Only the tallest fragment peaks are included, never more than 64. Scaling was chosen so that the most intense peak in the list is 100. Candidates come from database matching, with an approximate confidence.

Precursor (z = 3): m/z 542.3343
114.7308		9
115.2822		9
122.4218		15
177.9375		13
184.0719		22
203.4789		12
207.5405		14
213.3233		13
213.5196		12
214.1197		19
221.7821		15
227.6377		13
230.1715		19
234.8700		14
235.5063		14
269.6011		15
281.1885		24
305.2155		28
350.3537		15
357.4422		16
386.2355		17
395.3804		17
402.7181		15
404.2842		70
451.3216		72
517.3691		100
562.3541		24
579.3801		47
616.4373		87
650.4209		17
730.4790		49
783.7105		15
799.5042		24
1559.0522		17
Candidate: [TMTpro]-VLVNSASAQK[TMTpro]
Confidence in the match: high
Alternatives: nothing close
Molecular formula: C59[13C]14H127N15[15N]4O21
Calculated mass: 1623.9805 Da
Precursor error: +0.4 ppm
Bonds covered: 7 of 9
Source protein: CLIP-associating protein 2 (Clasp2, Q8BRT1)
Protein's organism: Mus musculus
Annotation:
214.1197 int. VN
305.2155 cleaved tag
404.2842 b1
451.3216 y1
517.3691 b2
562.3541 y2-NH3
579.3801 y2
616.4373 b3
650.4209 y3
730.4790 b4
799.5042 b5-H2O

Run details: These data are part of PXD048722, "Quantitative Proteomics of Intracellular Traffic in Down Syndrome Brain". The sample was sourced from Mus musculus. Experimental condition: strain: Ts65Dn x B6C3F1 offspring; material: cerebral cortex synaptic fraction; extract: Triton-insoluble synaptic fraction. Cleavage enzyme: trypsin. Source instrument: Orbitrap Fusion.